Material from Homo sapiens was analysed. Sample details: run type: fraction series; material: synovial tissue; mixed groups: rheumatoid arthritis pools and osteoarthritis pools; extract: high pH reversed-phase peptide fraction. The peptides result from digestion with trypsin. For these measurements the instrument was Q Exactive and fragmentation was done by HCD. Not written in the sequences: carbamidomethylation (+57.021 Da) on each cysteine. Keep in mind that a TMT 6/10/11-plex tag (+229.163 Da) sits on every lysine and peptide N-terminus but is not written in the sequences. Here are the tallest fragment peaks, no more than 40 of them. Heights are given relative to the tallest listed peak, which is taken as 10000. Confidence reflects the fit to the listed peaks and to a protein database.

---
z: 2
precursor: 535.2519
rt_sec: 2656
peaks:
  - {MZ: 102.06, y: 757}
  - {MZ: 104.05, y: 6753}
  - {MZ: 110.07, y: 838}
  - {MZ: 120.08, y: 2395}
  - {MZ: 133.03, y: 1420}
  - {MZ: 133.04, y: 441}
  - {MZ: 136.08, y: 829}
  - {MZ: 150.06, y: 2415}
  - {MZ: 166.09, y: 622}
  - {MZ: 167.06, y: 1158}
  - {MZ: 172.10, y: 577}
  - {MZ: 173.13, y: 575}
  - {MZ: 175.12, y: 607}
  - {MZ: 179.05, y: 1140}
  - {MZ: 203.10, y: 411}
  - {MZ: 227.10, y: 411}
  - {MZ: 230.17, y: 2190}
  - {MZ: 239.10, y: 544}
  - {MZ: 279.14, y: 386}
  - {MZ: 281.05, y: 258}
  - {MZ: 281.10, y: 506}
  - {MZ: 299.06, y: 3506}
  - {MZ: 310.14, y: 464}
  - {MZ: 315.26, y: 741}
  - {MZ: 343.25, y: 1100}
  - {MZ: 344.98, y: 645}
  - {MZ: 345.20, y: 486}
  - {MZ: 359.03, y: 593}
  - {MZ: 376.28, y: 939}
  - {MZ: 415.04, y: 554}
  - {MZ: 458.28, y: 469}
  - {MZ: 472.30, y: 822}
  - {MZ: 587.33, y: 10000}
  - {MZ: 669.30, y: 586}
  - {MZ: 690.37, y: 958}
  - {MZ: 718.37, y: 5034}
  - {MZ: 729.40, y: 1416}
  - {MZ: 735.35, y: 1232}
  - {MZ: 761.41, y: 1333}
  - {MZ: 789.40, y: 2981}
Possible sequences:
  IEDMAMM (prob. 0.55)
  LEDMAMM (prob. 0.40)
I/L variants: identical fragment masses.
Labelled peaks for the leading candidate: imm E 102.06, imm M 104.05, y1 150.06, intact tag 230.17, y2 281.10, a1 315.26, b1 343.25, b2 472.30, b3 587.33, a4 690.37, b4 718.37, a5 761.41, b5 789.40